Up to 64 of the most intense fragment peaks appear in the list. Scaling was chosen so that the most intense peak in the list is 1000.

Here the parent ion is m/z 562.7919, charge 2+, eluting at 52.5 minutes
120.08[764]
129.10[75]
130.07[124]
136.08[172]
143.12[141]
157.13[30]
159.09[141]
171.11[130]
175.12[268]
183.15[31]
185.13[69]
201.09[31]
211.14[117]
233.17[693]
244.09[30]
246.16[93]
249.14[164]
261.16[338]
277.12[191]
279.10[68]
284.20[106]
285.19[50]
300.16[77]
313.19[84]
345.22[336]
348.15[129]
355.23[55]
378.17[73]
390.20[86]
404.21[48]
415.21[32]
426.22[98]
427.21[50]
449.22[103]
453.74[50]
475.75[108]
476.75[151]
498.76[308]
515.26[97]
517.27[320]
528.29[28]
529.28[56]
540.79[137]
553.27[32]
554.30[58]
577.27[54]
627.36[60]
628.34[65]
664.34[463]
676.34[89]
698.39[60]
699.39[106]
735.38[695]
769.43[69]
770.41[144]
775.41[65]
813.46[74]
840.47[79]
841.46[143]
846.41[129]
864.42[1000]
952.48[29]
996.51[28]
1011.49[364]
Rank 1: IFEAFGDAVR (high, 99%)
Modifications: none; Formula: C52H77N13O15; Theoretical neutral mass: 1123.5662 Da; Mass error: +2.7 ppm; Share of listed intensity explained: 59%; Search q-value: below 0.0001; Protein match: gamma-glutamyl-gamma-aminobutyrate hydrolase (BruAb2_0252, Q579J6); Residues: 241-250
Peaks accounted for: {"120.08": "immonium F", "143.12": "AV-CO internal", "171.11": "AV internal", "175.12": "y1", "201.09": "EA internal", "233.17": "a2", "244.09": "GDA internal", "261.16": "b2", "345.22": "y3", "348.15": "FEA internal", "390.20": "b3", "517.27": "y5", "664.34": "y6", "735.38": "y7", "846.41": "y8-H2O", "864.42": "y8", "1011.49": "y9"}

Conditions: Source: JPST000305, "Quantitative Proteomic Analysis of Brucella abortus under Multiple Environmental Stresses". The sample derives from Brucella abortus. Experimental condition: strain: 104-M; material: cells. The digestion used trypsin. MS/MS acquired on Q Exactive.